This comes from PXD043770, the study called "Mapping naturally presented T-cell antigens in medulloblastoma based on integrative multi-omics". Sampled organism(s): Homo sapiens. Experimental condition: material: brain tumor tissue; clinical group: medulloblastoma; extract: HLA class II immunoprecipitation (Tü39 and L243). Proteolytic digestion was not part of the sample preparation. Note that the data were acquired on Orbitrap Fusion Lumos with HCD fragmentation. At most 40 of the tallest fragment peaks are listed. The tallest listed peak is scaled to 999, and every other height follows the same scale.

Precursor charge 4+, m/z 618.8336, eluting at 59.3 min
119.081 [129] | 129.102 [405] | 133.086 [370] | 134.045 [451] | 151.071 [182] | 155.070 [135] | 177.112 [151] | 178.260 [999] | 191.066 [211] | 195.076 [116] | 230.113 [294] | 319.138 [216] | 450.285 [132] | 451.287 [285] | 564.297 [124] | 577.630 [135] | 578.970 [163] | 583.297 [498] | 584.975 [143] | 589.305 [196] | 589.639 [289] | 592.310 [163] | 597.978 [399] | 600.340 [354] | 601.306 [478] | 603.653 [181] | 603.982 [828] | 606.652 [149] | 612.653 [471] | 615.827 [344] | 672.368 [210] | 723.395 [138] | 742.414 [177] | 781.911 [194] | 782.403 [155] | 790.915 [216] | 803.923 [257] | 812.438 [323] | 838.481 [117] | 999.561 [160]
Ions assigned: 134.045 y1+, 615.827 b10++, 191.066 y2+, 672.368 b11++, 742.414 b19+++
Candidate: INKPERSYLEITPSRVILDGGD
Assignment confidence: tentative, 60%
Observed mass: 2471.305 Da